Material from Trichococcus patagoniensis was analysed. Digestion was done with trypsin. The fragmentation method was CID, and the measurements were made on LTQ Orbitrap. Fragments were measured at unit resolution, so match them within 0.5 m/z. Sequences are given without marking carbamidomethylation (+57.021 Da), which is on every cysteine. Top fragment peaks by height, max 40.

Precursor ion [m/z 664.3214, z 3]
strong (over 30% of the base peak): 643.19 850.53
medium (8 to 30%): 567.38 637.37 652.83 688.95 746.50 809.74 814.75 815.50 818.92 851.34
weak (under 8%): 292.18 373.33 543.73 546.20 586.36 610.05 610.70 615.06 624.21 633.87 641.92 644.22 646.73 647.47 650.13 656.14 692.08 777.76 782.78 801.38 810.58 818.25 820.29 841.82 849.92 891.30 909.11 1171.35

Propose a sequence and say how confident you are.
YKAHDENNQAKM[Oxidation]GDVVR
ID confidence: 99%

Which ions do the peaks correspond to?
567.38  y_10 2+ or y_15 3+
586.36  b_10 2+
615.06  b_5
624.21  y_11 2+
650.13  b_11 2+
688.95  y_12 2+
692.08  y_6
746.50  y_13 2+
809.74  b_14 2+
814.75  y_14 2+
820.29  y_7
850.53  y_15 2+
891.30  y_8
1171.35  b_10

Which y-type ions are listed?
y6, y7, y8, y11, y12, y13, y14 and y15.

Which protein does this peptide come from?
Small ribosomal subunit protein uS17 (rpsQ, A0A2T5IP95), residues 47 to 63.